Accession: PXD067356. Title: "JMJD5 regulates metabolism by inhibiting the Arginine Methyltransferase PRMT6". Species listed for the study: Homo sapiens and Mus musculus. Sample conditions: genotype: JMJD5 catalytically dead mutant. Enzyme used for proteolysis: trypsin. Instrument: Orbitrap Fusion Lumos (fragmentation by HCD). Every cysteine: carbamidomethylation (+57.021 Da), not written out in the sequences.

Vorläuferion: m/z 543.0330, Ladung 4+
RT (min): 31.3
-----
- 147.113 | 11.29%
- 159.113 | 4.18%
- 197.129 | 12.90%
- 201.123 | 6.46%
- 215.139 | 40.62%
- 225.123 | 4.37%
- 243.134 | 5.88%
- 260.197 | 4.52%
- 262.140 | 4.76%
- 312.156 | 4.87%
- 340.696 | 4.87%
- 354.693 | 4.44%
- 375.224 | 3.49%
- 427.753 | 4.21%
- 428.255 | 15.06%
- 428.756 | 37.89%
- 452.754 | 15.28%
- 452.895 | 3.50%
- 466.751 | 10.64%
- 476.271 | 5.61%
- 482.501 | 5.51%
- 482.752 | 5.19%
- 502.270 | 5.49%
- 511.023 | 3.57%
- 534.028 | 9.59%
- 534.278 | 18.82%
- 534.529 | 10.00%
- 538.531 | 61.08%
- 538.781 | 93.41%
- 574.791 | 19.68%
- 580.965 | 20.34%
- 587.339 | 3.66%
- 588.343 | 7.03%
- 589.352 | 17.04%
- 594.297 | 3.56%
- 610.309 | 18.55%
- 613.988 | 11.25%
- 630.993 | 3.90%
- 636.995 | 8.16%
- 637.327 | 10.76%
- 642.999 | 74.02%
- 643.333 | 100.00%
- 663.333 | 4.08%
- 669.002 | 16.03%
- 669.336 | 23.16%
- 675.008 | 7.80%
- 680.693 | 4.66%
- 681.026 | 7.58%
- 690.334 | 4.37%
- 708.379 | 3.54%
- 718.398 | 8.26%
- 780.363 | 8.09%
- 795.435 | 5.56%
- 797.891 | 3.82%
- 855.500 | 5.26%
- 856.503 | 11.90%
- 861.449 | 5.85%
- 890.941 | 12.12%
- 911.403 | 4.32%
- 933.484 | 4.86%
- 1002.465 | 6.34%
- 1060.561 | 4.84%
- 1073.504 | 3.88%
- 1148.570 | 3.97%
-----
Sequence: ELSVIRDHAGSACLRELDK [almost certain]
Modified residues: only the fixed ones; Calculated monoisotopic mass: 2168.1008 Da; Precursor error: +1.0 ppm; Share of listed intensity explained: 63%; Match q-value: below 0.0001; Neutral mass: 2168.103 Da
Interpreted peaks: y(1) 147.113, internal LS 201.123, a(2) 215.139, b(2)-H2O 225.123, b(2) 243.134, y(2) 262.140, b(3)-H2O 312.156, y(3) 375.224, y(12)³⁺ 452.895, b(8)-H2O²⁺ 466.751, y(17)⁴⁺ 482.501, y(17)⁴⁺ M+1 482.752, b(9)-H2O²⁺ 502.270, prec-H2O⁴⁺ 538.531, prec-NH3⁴⁺ 538.781, y(10)²⁺ 574.791, y(15)³⁺ 580.965, y(11)²⁺ 610.309, y(16)³⁺ 613.988, y(17)³⁺ 642.999, y(17)³⁺ M+1 643.333, b(18)³⁺ 675.008, y(18)³⁺ 680.693, y(18)³⁺ M+1 681.026, b(7)-H2O 795.435, y(7) 933.484, b(10)-H2O 1060.561, y(10) 1148.570
Apparently also in the isolation window: AQLHDTNMELTDLK [z=3] - y(2) 260.197, y(4) 476.271, y(5) 589.352, y(6) 718.398, b(7) 780.363, b(8) 911.403